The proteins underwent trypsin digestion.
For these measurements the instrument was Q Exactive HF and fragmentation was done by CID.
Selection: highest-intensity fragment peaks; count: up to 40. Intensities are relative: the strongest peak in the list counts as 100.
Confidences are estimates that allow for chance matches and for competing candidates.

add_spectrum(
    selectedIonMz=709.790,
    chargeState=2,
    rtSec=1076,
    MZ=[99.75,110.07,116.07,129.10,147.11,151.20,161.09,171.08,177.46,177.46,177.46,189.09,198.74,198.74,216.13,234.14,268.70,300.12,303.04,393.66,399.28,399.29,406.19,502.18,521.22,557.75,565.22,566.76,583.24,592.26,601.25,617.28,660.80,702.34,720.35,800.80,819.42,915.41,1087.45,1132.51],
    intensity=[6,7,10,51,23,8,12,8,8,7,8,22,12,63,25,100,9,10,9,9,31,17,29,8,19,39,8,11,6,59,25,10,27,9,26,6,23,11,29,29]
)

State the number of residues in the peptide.
The peptide has 13 residues.

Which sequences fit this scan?
STES(+79.97)DVKADGDSK
Match confidence: 99%

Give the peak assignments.
147.11 (y1) | 234.14 (y2) | 406.19 (y4) | 521.22 (y5) | 592.26 (y6) | 720.35 (y7) | 819.42 (y8) | 189.09 (b2) | 129.10 (y1-H2O) | 216.13 (y2-H2O) | 702.34 (y7-H2O) | 1132.51 (y11-H3PO4) | 566.76 (y11-H3PO4²⁺) | 617.28 (y12-H3PO4²⁺) | 171.08 (b2-H2O) | 300.12 (b3-H2O) | 502.18 (b5-H3PO4) | 601.25 (b6-H3PO4) | 915.41 (b9-H3PO4) | 1087.45 (b11-H3PO4) | 161.09 (a2) | 660.80 (precursor-H3PO4²⁺)

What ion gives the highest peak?
Peak m/z 234.14 -> y2: the last 2 residues (SK), charge 1+.

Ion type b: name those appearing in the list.
b2.